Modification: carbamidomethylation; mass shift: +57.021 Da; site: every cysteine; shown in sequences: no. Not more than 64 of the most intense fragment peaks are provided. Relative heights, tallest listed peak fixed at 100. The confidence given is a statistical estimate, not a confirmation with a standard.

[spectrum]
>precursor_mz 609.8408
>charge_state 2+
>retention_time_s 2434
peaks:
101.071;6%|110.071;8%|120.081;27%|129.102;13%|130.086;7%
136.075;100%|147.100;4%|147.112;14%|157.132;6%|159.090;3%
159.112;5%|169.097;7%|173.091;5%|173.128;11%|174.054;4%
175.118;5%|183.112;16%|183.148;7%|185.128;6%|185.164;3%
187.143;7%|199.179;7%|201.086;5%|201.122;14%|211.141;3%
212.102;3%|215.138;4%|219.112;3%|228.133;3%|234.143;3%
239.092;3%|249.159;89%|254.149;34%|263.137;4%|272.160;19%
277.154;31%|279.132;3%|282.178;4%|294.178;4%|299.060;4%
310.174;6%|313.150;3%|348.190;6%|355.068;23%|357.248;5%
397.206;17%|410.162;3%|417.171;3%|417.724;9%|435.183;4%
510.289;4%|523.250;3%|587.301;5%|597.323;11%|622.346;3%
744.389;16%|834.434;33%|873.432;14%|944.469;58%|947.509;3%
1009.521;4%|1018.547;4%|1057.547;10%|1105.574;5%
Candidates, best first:
  ISALPDNTLFK [99%]
Modifications: none; Molecular formula: C56H91N13O17; Calculated monoisotopic mass: 1217.6656 Da; Error: +1.2 ppm; Share of listed intensity explained: 37%; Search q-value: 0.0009; Observed mass: 1217.667 Da; Cleavage: one end was not made by the enzyme; Order not shown by the fragments: P5-D6, N7-L9
Annotated peaks: 120.081 -> immonium F, 129.102 -> y1-H2O, 130.086 -> y1-NH3, 147.112 -> y1, 173.128 -> a2, 183.112 -> b2-H2O, 201.122 -> b2, 254.149 -> b3-H2O, 272.160 -> b3, 277.154 -> y2-NH3, 282.178 -> int. ALP, 294.178 -> y2, 397.206 -> int. ALPD, 417.724 -> y7^2, 597.323 -> b6, 622.346 -> y5, 834.434 -> y7, 947.509 -> y8, 1018.547 -> y9, 1105.574 -> y10

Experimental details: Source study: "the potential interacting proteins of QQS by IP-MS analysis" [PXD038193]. The specimen is from Arabidopsis thaliana. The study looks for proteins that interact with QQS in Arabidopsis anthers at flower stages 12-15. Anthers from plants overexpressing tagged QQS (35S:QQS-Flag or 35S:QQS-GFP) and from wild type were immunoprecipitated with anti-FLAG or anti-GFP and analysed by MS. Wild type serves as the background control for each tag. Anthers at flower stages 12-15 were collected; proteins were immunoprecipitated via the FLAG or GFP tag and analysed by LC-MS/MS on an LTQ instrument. The protease used was trypsin. Setup: LTQ, HCD.